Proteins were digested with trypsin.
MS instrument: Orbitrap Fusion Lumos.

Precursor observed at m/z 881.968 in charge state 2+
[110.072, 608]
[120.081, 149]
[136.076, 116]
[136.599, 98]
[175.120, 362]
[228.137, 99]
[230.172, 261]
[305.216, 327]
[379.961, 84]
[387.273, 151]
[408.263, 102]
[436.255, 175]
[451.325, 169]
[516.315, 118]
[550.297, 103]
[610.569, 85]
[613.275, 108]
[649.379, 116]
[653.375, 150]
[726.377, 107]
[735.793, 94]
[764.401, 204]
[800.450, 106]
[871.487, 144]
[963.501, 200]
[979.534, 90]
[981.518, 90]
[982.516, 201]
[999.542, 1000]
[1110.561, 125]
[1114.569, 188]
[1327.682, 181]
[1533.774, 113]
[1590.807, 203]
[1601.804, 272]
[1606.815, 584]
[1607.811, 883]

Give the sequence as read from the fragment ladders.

At charge 2+, a precursor m/z of 881.968 gives a neutral mass of 1761.921 Da.

Reading the y ions from the C-terminus, with water plus a proton (19.018) as the start:
y1 175.120: +156.102 = R
y3 387.273: +212.153 = a gap consistent with L/I + V
y4 516.315: +129.042 = E
y5 653.375: +137.060 = H
y6 800.450: +147.075 = F
y7 871.487: +71.037 = A
y8 999.542: +128.055 = Q
y9 1114.569: +115.027 = D
y11 1327.682: +213.113 = a gap consistent with G + R, or N + V
MH+ minus the last y ion: 435.25 = M with the terminal +304.21

With a proton (1.007) as the starting point, the b ladder from the N-terminus reads:
b1 436.255: +435.248 = M with the terminal +304.21
b2 550.297: +114.042 = N
b4 764.401: +214.104 = a gap consistent with D + V
b6 963.501: +199.100 = a gap consistent with A + Q
b7 1110.561: +147.060 = F

The complement of y 1114.569 lies 99.07 from b 550.297: V

Together the steps give [TMTpro]-MNVDQAFHE[212.153 Da]R, with each open stretch written as its mass.

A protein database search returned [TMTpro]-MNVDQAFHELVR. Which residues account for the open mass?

212.153 Da is LV, whose residues add up to 212.152.
Total: 1761.916 Da calculated, 1761.921 Da from the precursor.

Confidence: high, 99%
Assignments: y1 at 175.120 | y3 at 387.273 | y4 at 516.315 | y5 at 653.375 | y6 at 800.450 | y7 at 871.487 | y8 at 999.542 | y9 at 1114.569 | y11 at 1327.682 | b1 at 436.255 | b2 at 550.297 | b4 at 764.401 | b6 at 963.501 | b7 at 1110.561 | y8-H2O at 981.518 | y8-NH3 at 982.516 | a1 at 408.263 | immonium H at 110.072 | immonium F at 120.081 | tag ion at 305.216